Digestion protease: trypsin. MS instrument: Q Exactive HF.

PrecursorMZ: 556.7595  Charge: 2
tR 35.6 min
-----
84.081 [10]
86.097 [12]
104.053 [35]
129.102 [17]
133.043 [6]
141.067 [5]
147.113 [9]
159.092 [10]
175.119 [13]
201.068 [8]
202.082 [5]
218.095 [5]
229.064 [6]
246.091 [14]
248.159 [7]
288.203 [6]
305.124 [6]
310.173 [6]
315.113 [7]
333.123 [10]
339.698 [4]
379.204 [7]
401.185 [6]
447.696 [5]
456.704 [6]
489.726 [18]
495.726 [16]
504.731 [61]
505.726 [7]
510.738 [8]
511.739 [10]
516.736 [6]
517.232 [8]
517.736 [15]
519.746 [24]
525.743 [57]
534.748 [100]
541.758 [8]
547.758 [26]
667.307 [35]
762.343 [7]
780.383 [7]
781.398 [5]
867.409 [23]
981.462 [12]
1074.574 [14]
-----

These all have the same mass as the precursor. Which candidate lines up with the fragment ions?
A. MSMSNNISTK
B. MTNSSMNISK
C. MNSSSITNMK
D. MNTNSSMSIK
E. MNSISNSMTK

E - MNSISNSMTK. Per candidate, the matched b and y ions number 3 for A, 2 for B, 6 for C, 4 for D and 9 for E.

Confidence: very high, 99%
Peak labels:
y1: 147.113
y2: 248.159
y3: 379.204
y6: 667.307
y7: 780.383
y8: 867.409
y9: 981.462
b2: 246.091
b3: 333.123
y1-H2O: 129.102
b2-NH3: 229.064
b3-H2O: 315.113
a2: 218.095
a3: 305.124
precursor-H2O^2: 547.758
immonium K-NH3: 84.081
immonium L/I: 86.097
immonium M: 104.053